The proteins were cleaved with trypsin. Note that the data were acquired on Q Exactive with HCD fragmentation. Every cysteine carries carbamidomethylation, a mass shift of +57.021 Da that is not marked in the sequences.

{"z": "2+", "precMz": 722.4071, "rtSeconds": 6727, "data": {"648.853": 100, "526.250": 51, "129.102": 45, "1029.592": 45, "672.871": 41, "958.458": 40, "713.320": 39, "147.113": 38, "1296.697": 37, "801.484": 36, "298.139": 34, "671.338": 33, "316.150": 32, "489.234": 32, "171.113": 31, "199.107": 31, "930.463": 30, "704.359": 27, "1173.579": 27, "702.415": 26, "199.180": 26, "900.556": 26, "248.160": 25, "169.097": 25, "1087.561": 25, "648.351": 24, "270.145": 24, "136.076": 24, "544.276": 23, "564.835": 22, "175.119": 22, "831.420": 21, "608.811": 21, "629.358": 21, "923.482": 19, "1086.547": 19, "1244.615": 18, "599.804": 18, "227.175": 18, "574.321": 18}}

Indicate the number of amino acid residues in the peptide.
It contains 13 residues.

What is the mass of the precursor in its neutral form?
The neutral mass is 1442.800 Da, from (m/z − 1.00728) × 2.

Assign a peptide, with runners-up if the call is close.
VSEVEVVKLENAK
Match confidence: 0.99

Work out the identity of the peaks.
147.113	y1 +K
574.321	y5
702.415	y6 +K
801.484	y7 +V
900.556	y8 +V
1029.592	y9 +E
564.835	y10++ +V
629.358	y11++ +E
672.871	y12++ +S
316.150	b3 +VSE
129.102	y1-H2O
169.097	b2-H2O
298.139	b3-H2O
526.250	b5-H2O
Looks chimeric with: TPASYEYNVAVTK, charge 2, m/z 721.86; its peaks: b2 199.107, y2 248.160, b3 270.145, y8 923.482, y9 1086.547, y10 1173.579, y11 1244.615